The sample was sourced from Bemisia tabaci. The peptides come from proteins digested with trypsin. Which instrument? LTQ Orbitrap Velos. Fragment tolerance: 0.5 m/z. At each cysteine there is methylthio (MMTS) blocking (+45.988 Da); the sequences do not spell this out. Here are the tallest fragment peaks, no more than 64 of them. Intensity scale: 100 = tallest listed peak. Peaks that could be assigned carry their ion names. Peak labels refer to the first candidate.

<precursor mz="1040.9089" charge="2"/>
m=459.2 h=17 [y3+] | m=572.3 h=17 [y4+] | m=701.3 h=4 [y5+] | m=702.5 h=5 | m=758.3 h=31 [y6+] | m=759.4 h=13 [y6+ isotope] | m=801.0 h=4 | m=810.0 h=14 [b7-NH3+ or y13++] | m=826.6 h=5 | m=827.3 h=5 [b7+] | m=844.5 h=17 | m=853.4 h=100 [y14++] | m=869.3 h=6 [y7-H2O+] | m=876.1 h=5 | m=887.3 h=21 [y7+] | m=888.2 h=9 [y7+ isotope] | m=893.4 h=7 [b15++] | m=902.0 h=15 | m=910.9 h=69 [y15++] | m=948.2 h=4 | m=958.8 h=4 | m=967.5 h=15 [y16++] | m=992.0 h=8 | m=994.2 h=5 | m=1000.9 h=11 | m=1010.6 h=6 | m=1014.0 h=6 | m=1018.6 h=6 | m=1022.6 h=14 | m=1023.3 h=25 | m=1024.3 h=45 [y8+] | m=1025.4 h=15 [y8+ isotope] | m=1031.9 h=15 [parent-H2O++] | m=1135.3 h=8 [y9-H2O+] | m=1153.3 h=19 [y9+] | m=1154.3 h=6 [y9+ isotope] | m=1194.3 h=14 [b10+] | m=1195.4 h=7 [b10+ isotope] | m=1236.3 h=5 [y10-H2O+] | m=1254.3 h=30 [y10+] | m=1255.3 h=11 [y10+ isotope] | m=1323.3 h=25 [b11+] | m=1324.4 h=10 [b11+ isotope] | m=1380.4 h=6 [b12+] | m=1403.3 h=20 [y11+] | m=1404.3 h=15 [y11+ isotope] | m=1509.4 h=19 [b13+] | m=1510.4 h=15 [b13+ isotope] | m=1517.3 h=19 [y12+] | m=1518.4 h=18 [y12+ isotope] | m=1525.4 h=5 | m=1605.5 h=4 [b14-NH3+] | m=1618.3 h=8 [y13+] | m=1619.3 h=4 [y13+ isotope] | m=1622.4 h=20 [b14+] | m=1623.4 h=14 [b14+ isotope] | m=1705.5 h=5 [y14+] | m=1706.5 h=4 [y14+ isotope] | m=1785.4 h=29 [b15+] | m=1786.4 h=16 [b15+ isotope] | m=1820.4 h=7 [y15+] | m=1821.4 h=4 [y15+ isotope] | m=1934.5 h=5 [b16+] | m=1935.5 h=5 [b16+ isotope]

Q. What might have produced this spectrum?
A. FLDSTNCTEHEGELYCK (99%)

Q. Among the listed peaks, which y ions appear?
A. y3, y4, y5, y6, y7, y8, y9, y10, y11, y12, y13, y14, y15 and y16.